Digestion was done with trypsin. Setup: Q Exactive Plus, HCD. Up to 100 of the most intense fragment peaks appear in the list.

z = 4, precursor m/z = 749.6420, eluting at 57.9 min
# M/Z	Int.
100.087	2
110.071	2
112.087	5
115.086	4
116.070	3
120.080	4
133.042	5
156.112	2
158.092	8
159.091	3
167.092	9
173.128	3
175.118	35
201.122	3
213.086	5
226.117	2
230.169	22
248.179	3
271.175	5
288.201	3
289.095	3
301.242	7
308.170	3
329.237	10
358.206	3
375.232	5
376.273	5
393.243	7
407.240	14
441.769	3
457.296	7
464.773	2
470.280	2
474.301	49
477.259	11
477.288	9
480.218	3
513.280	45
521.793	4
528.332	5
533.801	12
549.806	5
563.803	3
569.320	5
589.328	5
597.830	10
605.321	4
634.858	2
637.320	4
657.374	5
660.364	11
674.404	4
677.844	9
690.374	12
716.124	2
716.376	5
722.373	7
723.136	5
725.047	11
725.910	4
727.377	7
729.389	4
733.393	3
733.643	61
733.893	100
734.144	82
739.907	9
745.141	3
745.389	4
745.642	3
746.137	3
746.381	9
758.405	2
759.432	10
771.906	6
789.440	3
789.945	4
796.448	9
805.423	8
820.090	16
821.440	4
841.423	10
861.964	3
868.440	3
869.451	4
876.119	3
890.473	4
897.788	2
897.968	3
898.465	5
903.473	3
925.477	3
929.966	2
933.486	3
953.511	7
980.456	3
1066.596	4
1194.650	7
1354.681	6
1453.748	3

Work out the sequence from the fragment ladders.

The precursor ion (m/z 749.6420, charge 4+) has a neutral mass of 2994.539 Da.

Start at 19.018 (water plus a proton) and follow the y series from the C-terminus:
y1 175.118: +156.100 = R
y2 288.201: +113.083 = L/I
y3 375.232: +87.031 = S
y4 474.301: +99.069 = V
y5 589.328: +115.027 = D
y6 660.364: +71.036 = A
y7 759.432: +99.068 = V
y8 953.511: +194.079 = H(+57.02)
y9 1066.596: +113.085 = L/I
y 1194.650: +128.054 = a gap that may be Q, or A + G (this step gives no order)
y 1354.681: +160.031 = C(+57.02)
y 1453.748: +99.067 = V
Between the last y ion and the whole peptide (MH+): 1541.80 = a gap of unknown composition

b ions read from the N-terminal end; the starting point is a proton (1.007):
b1 329.237: +328.230 = V with the terminal +229.16
b2 457.296: +128.059 = Q
b3 528.332: +71.036 = A
b4 657.374: +129.042 = E

Across the two ladders, b 657.374 to the complement of y 1453.748: 885.43 = a gap of unknown composition

These singly charged ions give only part of the sequence: [+229.1629]-VQAE[gap 885.43]VC[+57.0215][gap 128.054]LH[+57.0215]VADVSLR. L is written for L/I.

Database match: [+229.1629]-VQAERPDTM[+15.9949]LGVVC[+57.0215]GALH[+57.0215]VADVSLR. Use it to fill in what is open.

885.43: RPDTM[+15.9949]LGV, 885.438 by calculation
128.054: GA, 128.059 by calculation
Whole peptide: calculated 2994.558 Da, measured 2994.539.

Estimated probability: 90%
Fragment ions: 110.07 [Imm-H], 112.09 [Imm-R-NH3], 133.04 [Imm-C(cam)], 158.09 [y1-NH3], 173.13 [internal SL-CO], 175.12 [y1], 201.12 [internal SL], 213.09 [internal PD], 230.17 [tag ion], 271.18 [y2-NH3], 288.20 [y2], 289.10 [internal C[+57.0215]GA], 301.24 [a1], 308.17 [internal LH[+57.0215]], 329.24 [b1], 358.21 [y3-NH3], 375.23 [y3], 407.24 [b5^2+], 457.30 [b2], 474.30 [y4], 477.26 [y8^2+], 480.22 [internal H[+57.0215]VAD], 513.28 [b7^2+], 528.33 [b3], 533.80 [y9^2+], 563.80 [b8^2+], 569.32 [y10^2+], 589.33 [y5], 597.83 [y11^2+], 637.32 [b9^2+], 657.37 [b4], 660.36 [y6], 677.84 [y12^2+], 722.37 [b11^2+], 727.38 [y13^2+], 733.64 [prec-CH4SO^4+], 733.89 [prec-CH4SO^4+ isotope], 734.14 [prec-CH4SO^4+ 2nd isotope], 745.14 [prec-H2O^4+], 745.39 [prec-NH3^4+], 745.64 [prec-NH3^4+ isotope], 746.38 [b18^3+], 759.43 [y7], 771.91 [b12^2+], 796.45 [b5-NH3], 805.42 [y15^2+], 821.44 [b13^2+], 841.42 [b21^3+], 861.96 [y16^2+], 929.97 [b15^2+], 953.51 [y8], 1066.60 [y9], 1194.65 [y11], 1354.68 [y12], 1453.75 [y13]